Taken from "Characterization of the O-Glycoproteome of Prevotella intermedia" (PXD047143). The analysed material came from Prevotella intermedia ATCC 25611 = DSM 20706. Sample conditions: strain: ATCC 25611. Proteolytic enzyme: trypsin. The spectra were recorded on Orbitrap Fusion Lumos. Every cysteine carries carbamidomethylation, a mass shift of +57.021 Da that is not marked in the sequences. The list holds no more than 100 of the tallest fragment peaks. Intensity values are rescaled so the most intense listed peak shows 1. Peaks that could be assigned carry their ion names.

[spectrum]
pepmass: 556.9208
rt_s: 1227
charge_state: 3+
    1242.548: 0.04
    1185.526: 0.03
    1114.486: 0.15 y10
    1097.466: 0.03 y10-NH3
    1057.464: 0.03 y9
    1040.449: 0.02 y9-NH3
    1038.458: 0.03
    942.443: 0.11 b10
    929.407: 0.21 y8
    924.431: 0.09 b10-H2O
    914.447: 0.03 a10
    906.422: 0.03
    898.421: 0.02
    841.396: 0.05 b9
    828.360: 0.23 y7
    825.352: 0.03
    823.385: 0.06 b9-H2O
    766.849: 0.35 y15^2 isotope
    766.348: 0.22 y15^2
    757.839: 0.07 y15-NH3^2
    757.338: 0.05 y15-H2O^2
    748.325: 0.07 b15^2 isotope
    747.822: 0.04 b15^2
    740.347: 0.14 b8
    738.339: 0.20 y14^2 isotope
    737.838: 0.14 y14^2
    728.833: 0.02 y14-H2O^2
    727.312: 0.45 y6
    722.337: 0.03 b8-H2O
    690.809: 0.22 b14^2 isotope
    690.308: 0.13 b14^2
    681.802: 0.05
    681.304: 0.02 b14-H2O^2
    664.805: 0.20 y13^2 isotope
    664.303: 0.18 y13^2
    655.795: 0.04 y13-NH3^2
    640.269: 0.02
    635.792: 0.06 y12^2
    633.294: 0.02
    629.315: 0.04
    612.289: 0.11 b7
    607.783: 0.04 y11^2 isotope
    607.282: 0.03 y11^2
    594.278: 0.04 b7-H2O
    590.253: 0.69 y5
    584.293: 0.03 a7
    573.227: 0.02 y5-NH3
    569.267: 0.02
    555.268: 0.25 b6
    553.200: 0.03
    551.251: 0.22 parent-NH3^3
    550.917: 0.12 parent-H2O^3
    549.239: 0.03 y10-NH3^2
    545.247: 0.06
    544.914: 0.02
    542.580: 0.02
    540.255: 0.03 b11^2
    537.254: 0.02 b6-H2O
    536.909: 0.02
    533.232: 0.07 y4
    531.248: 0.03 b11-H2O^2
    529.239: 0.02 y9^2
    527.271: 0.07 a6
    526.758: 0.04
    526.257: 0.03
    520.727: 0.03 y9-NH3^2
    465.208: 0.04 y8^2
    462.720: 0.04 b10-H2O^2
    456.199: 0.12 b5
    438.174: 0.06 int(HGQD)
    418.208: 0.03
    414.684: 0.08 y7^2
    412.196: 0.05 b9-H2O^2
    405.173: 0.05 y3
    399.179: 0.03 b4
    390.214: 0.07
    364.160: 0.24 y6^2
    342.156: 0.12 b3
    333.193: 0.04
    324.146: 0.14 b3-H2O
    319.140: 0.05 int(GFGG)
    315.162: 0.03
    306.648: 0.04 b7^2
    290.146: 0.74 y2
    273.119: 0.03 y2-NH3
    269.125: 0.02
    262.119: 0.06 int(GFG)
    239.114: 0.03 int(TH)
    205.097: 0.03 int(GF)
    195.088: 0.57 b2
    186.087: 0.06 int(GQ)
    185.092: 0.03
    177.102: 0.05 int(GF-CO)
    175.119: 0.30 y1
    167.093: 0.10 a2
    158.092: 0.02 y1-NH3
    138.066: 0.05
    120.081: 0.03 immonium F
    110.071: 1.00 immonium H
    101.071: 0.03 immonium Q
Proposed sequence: HGFGGVGQTTHGQDDR (99%)
Mods: none
Monoisotopic mass: 1667.7400 Da
Error: +0.3 ppm
Intensity explained: 92%
Protein: Large ribosomal subunit protein uL3 (rplC, A0A0S3UJT6)
Location: 123-138
Taxon: Prevotella intermedia